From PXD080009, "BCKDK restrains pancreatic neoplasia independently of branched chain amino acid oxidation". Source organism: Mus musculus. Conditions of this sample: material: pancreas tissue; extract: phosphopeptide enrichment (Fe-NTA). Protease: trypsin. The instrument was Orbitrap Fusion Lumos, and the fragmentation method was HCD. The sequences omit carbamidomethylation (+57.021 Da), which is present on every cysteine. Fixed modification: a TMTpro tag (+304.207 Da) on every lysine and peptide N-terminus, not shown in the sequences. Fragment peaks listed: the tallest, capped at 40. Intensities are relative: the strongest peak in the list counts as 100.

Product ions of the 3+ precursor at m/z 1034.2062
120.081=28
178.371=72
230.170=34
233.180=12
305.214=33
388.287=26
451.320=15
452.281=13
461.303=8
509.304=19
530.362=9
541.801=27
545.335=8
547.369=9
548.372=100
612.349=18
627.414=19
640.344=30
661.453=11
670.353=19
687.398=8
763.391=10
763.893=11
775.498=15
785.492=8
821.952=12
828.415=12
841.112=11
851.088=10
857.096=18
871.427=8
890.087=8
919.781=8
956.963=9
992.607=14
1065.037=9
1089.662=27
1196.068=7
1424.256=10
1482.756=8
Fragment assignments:
m/z 451.320: y1 +K
m/z 548.372: y2 +P
m/z 661.453: y3 +L
m/z 775.498: y4 +N
m/z 452.281: b1 +F
m/z 509.304: b2 +G
m/z 640.344: b3 +M
m/z 687.398: b7++
m/z 530.362: y2-H2O
m/z 821.952: b10-H3PO4++
m/z 1065.037: b14-H3PO4++
m/z 612.349: a3
m/z 120.081: imm F
m/z 305.214: cleaved tag
Best hit: FGMPGFKAES(ph)PEMEVNLPK [99%]
Molecular formula: C119[13C]21H222N25[15N]6O40PS2; Theoretical neutral mass: 3099.5996 Da; Mass error: -0.9 ppm; Intensity explained: 44%; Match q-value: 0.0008; Residues the ladder does not order: P4-K7, A8-V15